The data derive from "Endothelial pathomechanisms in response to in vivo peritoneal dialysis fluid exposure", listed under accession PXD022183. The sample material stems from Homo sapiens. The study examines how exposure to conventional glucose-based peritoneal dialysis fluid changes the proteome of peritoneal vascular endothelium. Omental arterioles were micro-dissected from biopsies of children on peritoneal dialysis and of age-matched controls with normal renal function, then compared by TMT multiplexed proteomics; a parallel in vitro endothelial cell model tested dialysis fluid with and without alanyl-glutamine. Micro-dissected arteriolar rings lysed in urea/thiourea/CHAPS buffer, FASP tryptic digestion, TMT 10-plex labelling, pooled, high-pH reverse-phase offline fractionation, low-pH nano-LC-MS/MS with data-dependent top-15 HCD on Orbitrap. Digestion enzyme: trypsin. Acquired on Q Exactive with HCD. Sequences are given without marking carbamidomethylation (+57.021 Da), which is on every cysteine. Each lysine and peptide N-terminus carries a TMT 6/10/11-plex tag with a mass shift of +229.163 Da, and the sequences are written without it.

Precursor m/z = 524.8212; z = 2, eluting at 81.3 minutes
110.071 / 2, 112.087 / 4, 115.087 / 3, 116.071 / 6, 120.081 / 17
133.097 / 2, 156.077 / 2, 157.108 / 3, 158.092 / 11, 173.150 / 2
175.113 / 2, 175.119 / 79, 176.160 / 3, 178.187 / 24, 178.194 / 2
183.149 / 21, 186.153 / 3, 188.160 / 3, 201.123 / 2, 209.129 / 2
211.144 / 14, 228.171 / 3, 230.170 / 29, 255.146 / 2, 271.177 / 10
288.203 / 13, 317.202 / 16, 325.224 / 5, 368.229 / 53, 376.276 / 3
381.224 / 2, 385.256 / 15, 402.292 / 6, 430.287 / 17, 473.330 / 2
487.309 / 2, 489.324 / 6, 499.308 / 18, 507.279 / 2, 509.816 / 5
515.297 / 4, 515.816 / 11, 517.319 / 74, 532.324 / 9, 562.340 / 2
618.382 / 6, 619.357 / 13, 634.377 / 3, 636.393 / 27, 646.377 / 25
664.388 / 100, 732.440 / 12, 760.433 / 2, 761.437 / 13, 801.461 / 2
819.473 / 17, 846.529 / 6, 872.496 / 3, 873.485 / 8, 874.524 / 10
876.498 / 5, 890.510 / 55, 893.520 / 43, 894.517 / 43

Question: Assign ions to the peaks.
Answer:
y1	175.119
y2	288.203
y3	385.256
y4	532.324
y5	619.357
y6	732.440
b1	317.202
b2	430.287
b3	517.319
b4	664.388
b5	761.437
b6	874.524
y1-H2O	157.108
y1-NH3	158.092
y2-NH3	271.177
y3-NH3	368.229
y4-NH3	515.297
b3-H2O	499.308
b4-H2O	646.377
a2	402.292
a3	489.324
a4	636.393
a6	846.529
precursor-H2O++	515.816
internal PI-CO	183.149
internal LS	201.123
internal PI	211.144
immonium R-NH3	112.087
immonium F	120.081
tag ion	230.170

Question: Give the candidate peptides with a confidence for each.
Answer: SLSFPIR
Estimated confidence: 99%

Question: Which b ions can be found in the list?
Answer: b1, b2, b3, b4, b5 and b6.